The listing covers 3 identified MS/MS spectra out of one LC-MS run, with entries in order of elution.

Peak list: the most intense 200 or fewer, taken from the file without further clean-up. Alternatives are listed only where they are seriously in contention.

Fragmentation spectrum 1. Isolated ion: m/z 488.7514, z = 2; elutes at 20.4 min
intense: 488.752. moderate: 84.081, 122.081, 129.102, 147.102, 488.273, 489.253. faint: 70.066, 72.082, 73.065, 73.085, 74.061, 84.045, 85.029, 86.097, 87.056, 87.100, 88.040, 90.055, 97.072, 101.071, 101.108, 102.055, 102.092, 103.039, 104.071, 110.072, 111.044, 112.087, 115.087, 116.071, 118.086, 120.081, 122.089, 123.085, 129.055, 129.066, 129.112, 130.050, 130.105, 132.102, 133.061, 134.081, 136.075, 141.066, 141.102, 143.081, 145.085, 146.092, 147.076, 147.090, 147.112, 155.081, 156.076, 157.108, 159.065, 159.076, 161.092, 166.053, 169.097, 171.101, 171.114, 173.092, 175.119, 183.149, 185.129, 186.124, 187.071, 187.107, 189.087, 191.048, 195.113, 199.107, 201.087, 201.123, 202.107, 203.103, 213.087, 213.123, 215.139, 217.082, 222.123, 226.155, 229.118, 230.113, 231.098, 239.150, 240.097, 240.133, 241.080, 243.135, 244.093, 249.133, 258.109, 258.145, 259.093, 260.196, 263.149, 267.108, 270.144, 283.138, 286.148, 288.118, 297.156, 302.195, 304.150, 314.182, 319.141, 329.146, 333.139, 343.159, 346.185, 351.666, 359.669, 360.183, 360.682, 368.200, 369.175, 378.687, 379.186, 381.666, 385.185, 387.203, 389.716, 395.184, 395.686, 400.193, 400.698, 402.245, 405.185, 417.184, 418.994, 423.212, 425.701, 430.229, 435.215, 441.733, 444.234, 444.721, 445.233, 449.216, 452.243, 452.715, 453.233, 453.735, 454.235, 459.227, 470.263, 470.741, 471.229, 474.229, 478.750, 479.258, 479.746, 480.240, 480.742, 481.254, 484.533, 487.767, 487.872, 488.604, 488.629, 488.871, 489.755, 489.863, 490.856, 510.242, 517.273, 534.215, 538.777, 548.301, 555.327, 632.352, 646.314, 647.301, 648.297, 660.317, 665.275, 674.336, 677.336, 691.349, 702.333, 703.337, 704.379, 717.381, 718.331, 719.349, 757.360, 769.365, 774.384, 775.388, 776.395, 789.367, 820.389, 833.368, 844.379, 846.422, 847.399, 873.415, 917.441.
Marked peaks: 90.055 y1; 161.092 y2; 258.145 y3; 691.349 y6; 346.185 y6 2+; 820.389 y7; 286.148 b2; 400.193 b3; 719.349 b5; 360.183 b5 2+; 444.234 b7 2+; 143.081 y2-H2O; 240.133 y3-H2O; 674.336 y6-NH3; 702.333 b5-NH3; 351.666 b5-NH3 2+; 435.215 b7-H2O 2+; 129.112 a1; 479.746 p-H2O 2+; 480.240 p-NH3 2+; 488.752 p 2+; 70.066 immonium P; 84.045 immonium E-H2O; 87.056 immonium N; 102.055 immonium E; 112.087 immonium R-NH3; 136.075 immonium Y; 360.682 b5 2+ 13C; 480.742 p-NH3 2+ 13C; 489.253 p 2+ 13C; 489.755 p 2+ 13C2; 703.337 b5-NH3 13C
Peptide candidates:
  RENYRPAA - 0.90
Modifications: none
From protein: Dynein axonemal heavy chain 17 (DNAH17, Q9UFH2)
Location: 3648-3655

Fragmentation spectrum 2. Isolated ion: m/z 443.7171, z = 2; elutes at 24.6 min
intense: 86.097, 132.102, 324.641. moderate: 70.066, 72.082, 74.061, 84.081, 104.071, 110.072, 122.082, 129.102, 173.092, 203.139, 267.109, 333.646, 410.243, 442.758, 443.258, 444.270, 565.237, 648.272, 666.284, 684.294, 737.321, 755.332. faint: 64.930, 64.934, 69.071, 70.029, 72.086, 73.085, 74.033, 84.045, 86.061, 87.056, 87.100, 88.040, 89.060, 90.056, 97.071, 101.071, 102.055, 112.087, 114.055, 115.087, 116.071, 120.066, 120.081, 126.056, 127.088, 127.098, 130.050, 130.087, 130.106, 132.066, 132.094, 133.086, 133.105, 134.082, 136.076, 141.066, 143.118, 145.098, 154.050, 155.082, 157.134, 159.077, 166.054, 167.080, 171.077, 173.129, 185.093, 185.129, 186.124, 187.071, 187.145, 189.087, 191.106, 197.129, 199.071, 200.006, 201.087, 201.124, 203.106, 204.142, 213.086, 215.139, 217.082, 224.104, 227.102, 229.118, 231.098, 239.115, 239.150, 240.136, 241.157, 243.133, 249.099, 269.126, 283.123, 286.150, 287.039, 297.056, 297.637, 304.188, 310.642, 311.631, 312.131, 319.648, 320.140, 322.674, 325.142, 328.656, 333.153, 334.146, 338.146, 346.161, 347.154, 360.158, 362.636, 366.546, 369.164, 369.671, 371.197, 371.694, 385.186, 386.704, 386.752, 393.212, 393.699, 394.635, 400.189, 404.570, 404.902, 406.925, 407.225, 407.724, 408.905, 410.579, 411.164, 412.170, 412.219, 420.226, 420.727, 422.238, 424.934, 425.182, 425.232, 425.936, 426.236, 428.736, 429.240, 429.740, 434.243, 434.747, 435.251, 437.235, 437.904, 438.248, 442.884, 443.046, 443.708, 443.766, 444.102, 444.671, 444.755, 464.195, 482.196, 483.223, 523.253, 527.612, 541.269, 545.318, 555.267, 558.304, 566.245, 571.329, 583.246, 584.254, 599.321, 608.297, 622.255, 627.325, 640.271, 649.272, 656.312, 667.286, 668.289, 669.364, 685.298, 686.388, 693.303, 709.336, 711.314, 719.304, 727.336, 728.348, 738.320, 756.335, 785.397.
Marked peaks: 132.102 y1; 203.139 y2; 304.188 y3; 267.109 b2; 338.146 b3; 425.182 b4; 482.196 b5; 583.246 b6; 684.294 b7; 755.332 b8; 185.129 y2-H2O; 249.099 b2-H2O; 565.237 b6-H2O; 283.123 b6-H2O 2+; 666.284 b7-H2O; 333.646 b7-H2O 2+; 737.321 b8-H2O; 369.164 b8-H2O 2+; 239.115 a2; 727.336 a8; 141.066 int AS-H2O; 145.098 int TA-CO; 155.082 int TA-H2O; 159.077 int AS; 173.092 int TA; 201.087 int EA; 347.154 int SGTT; 74.061 immonium T; 84.045 immonium E-H2O; 86.097 immonium L/I; 102.055 immonium E; 110.072 immonium H; 87.100 immonium L/I 13C; 133.105 y1 13C; 204.142 y2 13C; 334.146 b7-H2O 2+ 13C; 566.245 b6-H2O 13C; 584.254 b6 13C; 667.286 b7-H2O 13C; 668.289 b7-H2O 13C2; 685.298 b7 13C; 738.320 b8-H2O 13C; 756.335 b8 13C
Peptide candidates:
  HEASGTTAI - 0.99
Modifications: none
From protein: Nuclear pore membrane glycoprotein 210 (NUP210, Q8TEM1)
Location: 848-856

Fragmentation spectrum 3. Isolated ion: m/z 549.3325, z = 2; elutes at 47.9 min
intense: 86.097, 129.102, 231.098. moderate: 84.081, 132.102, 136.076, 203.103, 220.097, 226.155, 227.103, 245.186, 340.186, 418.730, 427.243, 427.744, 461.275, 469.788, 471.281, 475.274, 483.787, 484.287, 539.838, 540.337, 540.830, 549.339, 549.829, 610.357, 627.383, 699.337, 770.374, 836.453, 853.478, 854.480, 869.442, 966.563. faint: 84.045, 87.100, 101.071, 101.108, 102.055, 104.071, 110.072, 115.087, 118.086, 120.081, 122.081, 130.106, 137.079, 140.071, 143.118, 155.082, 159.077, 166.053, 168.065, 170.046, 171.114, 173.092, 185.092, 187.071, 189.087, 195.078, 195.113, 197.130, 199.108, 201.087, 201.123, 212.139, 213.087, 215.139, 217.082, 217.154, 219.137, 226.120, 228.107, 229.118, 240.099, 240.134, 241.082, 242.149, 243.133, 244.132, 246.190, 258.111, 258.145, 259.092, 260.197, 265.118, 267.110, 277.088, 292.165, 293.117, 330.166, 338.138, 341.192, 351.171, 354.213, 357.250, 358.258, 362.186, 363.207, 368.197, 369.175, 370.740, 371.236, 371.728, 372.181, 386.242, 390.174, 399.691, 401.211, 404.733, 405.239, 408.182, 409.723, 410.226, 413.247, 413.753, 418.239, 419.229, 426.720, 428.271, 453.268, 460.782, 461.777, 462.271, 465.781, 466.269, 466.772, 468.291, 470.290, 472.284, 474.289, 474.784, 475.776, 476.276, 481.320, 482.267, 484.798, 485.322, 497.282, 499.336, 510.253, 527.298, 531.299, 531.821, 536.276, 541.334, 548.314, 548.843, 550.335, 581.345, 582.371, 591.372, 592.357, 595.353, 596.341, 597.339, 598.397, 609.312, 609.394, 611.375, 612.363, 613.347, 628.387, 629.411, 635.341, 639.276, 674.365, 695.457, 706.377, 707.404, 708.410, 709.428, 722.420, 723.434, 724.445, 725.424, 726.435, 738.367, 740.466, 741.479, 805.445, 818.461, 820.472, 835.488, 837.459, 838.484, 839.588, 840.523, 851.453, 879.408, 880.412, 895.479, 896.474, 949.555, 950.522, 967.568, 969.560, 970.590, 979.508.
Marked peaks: 132.102 y1; 245.186 y2; 471.281 y4; 840.523 y7; 969.560 y8; 258.145 b2; 386.242 b3; 627.383 b5; 853.478 b7; 427.243 b7 2+; 966.563 b8; 483.787 b8 2+; 453.268 y4-H2O; 240.134 b2-H2O; 610.357 b5-NH3; 707.404 b6-NH3; 836.453 b7-NH3; 418.239 b7-H2O 2+; 418.730 b7-NH3 2+; 474.784 b8-H2O 2+; 475.274 b8-NH3 2+; 101.108 a1; 199.108 int PE-CO; 215.139 int EI-CO; 226.120 int QP; 227.103 int PE; 242.149 int IQ; 243.133 int EI; 340.186 int PEI; 84.045 immonium E-H2O; 84.081 immonium K-NH3; 86.097 immonium L/I; 101.071 immonium Q; 102.055 immonium E; 87.100 immonium L/I 13C; 228.107 int PE 13C; 246.190 y2 13C; 341.192 int PEI 13C; 419.229 b7-NH3 2+ 13C; 427.744 b7 2+ 13C; 472.284 y4 13C; 475.776 b8-NH3 2+ 13C; 476.276 b8-NH3 2+ 13C2; 484.287 b8 2+ 13C; 628.387 b5 13C; 708.410 b6-NH3 13C; 837.459 b7-NH3 13C; 854.480 b7 13C; 967.568 b8 13C
Peptide candidates:
  KEKIQPEIL - 0.99
Modifications: none
From protein: Engulfment and cell motility protein 1 (ELMO1, Q92556)
Location: 537-545
Apparently also in the isolation window: TEVAYKM[+15.9949]EL, charge 2, m/z 550.27; its peaks: 231.098 b2; 330.166 b3; 408.182 y3; 536.276 y4; 699.337 y5; 770.374 y6; 869.442 y7

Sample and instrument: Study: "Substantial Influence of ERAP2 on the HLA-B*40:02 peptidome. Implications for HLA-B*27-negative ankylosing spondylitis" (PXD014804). The sample comes from Homo sapiens. HLA class I peptides immunopurified from 1x10^9 cells with W6/32 antibody, eluted with 1% TFA, 5 kDa filtered; Reprosil C18-Aqua capillary column, 180 min 7-40% acetonitrile gradient, Q Exactive Plus data-dependent MS/MS. Recorded for this sample: strain: HMy2.C1R transfected with HLA-B*40:02; material: B lymphoblastoid cells; extract: HLA class I-bound peptides (W6/32 immunoaffinity, acid elution). Digestion enzyme: none used. MS/MS fragmentation: HCD.